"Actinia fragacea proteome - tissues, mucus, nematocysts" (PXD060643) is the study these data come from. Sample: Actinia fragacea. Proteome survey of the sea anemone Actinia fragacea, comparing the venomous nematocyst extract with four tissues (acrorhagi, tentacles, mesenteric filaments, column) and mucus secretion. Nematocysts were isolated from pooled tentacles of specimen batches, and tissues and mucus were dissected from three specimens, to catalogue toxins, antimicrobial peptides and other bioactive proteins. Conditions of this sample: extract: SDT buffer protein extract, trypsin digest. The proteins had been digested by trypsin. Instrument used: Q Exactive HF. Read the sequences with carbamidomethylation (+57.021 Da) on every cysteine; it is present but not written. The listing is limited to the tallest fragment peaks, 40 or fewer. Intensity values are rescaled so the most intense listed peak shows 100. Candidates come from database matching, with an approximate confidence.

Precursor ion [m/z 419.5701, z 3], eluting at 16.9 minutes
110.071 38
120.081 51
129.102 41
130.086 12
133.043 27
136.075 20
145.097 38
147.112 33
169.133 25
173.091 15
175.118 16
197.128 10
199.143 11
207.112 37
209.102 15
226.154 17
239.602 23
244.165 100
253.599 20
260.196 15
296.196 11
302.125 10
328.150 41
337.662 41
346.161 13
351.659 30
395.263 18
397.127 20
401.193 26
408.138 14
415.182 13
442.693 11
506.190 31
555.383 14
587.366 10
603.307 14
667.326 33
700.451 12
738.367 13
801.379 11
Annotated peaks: y1 147.112, y2 244.165, y5 555.383, b2 209.102, b3 346.161, b4 506.190, b4^2 253.599, b5^2 302.125, b6^2 351.659, b7 801.379, b7^2 401.193, y1-18 129.102, y1-17 130.086, y2-18 226.154, b3-18 328.150, internal-PV-28 169.133, internal-PV 197.128, internal-VV 199.143, internal-PVV 296.196, internal-PVVV 395.263, immonium H 110.071, immonium C(cam) 133.043
Assignment: HAHCPVVVIPK
Reliability: 0.99
Chemical formula: C57H93N17O13S; Monoisotopic mass: 1255.6859 Da; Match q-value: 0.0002; Measured neutral mass: 1255.688 Da; Cleavage: one end was not made by the enzyme